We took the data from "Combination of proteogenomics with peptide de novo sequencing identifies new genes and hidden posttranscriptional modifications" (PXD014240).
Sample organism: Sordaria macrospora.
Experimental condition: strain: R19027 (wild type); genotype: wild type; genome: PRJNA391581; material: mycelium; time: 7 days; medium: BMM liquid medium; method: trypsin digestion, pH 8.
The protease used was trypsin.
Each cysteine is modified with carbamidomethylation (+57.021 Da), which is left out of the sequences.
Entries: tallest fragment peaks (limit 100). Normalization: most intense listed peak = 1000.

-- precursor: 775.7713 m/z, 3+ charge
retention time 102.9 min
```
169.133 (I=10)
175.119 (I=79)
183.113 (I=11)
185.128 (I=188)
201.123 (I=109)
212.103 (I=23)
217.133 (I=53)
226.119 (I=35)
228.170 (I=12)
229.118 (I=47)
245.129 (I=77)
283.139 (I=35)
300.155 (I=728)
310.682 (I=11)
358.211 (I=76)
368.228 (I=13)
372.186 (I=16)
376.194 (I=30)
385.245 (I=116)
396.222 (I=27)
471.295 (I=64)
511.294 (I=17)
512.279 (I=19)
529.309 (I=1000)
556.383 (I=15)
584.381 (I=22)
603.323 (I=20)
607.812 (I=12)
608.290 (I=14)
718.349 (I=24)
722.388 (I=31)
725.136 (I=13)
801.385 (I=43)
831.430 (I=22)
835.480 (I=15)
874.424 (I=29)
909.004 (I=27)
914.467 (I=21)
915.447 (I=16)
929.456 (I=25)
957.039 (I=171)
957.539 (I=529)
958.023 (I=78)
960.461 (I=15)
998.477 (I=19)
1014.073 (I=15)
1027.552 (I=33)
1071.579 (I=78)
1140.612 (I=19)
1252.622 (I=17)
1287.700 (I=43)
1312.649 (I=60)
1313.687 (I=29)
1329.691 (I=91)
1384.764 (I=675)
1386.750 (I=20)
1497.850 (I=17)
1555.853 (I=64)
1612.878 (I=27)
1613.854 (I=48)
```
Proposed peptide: ALDIPFLLLPFRPTSDPSAVR
Estimated probability: 0.90
PTMs: none
Formula: C109H173N27O29
Mass error: +1.2 ppm
Intensity explained: 54%
Backbone bonds with an ion: 7 of 20
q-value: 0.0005
Organism: Sordaria macrospora
Observed mass: 2324.292 Da
Order not fixed by the main ion series: A1-L2, P5-L7, P10-D16, P17-V20
Assigned peaks: y1 (175.119), b2 (185.128), internal-LD-28 (201.123), internal-PF-28 (217.133), internal-LD (229.118), internal-PF (245.129), b3 (300.155), internal-IPF (358.211), internal-IPFL (471.295), y5-18 (511.294), y5-17 (512.279), y5 (529.309), internal-PFLLL (584.381), y11-18^2 (607.812), y17^2 (957.039), y12 (1329.691), y14 (1555.853)